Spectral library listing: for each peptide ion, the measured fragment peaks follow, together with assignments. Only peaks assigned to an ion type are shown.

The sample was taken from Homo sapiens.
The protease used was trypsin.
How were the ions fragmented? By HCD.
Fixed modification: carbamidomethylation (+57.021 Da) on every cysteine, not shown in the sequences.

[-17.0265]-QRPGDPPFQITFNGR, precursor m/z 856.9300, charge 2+
  101.071(6) imm(Q)
  112.087(3) imm(R-NH3)
  120.081(9) imm(F)
  155.081(2) int(PG)
  158.092(2) y1-NH3
  175.119(7) y1
  240.146(5) a2
  268.140(22) b2
  270.108(15) int(PGD)
  342.180(1) int(PPF)
  373.188(1) int(PFQ)
  470.239(3) int(PPFQ)
  493.250(1) y4
  537.241(100) b5
  583.324(3) int(PPFQI)
  588.811(4) y10²⁺
  594.299(2) y5
  634.291(1) b6
  707.384(2) y6
  835.437(2) y7
  1079.563(2) y9
  1158.604(4) y10-H2O
  1159.595(7) y10-NH3
  1176.615(59) y10
Confidence in the match: very high

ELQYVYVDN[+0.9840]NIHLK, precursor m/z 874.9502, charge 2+
  110.072(7) imm(H)
  129.102(5) y1-H2O
  136.076(14) imm(Y)
  147.114(8) y1
  215.140(24) a2
  223.155(3) int(IH-CO)
  225.124(25) b2-H2O
  235.144(11) int(YV-CO)
  242.151(13) int(LQ)
  243.135(8) b2
  251.151(15) int(IH)
  260.198(8) y2
  263.140(9) int(YV)
  264.134(12) int(QY-CO)
  292.129(13) int(QY)
  353.183(73) b3-H2O
  365.195(3) int(NIH)
  371.194(60) b3
  391.200(11) int(QYV)
  397.257(34) y3
  506.263(8) a4
  510.341(8) y4
  516.247(20) b4-H2O
  534.258(27) b4
  605.330(3) a5
  615.318(22) b5-H2O
  624.384(21) y5
  633.326(10) b5
  739.414(20) y6
  744.879(7) y12-H2O²⁺
  854.441(37) y7
  953.509(44) y8
  1116.574(100) y9
  1215.639(41) y10
  1378.706(28) y11
Confidence in the match: high